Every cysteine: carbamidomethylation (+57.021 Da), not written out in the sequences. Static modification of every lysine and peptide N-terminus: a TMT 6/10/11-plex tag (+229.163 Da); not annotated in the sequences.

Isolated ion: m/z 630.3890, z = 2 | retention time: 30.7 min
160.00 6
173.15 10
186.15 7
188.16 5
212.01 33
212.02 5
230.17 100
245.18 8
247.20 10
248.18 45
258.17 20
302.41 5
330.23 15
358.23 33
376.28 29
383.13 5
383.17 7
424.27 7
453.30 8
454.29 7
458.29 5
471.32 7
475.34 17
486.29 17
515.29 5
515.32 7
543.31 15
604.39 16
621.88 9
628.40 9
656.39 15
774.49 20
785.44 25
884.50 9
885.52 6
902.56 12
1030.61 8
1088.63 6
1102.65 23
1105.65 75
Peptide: QQGIEVK
Assignment confidence: 99%
Chemical formula: C50[13C]8H100N12[15N]2O16
Theoretical neutral mass: 1258.7651 Da
Explained intensity: 54%
Measured neutral mass: 1258.763 Da
Assigned peaks:
| m/z | ion |
|---|---|
| 376.28 | y1 |
| 475.34 | y2 |
| 604.39 | y3 |
| 774.49 | y5 |
| 902.56 | y6 |
| 358.23 | b1 |
| 486.29 | b2 |
| 543.31 | b3 |
| 656.39 | b4 |
| 785.44 | b5 |
| 884.50 | b6 |
| 885.52 | y6-NH3 |
| 330.23 | a1 |
| 458.29 | a2 |
| 515.32 | a3 |
| 628.40 | a4 |
| 621.88 | prec-NH3++ |
| 230.17 | whole tag |

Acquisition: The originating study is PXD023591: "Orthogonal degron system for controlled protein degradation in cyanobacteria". The sample was obtained from Synechococcus elongatus PCC 7942 = FACHB-805. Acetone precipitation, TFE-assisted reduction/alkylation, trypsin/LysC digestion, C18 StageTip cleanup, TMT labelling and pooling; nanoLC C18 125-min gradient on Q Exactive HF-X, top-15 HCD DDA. Sample details: strain: PCC 7942; method: TMT labelling, nanoLC-MS/MS Q Exactive HF-X, HCD DDA; mixed conditions: uninduced, 2 h induced, 4 h induced degron system (3 replicates each). The protease here was trypsin.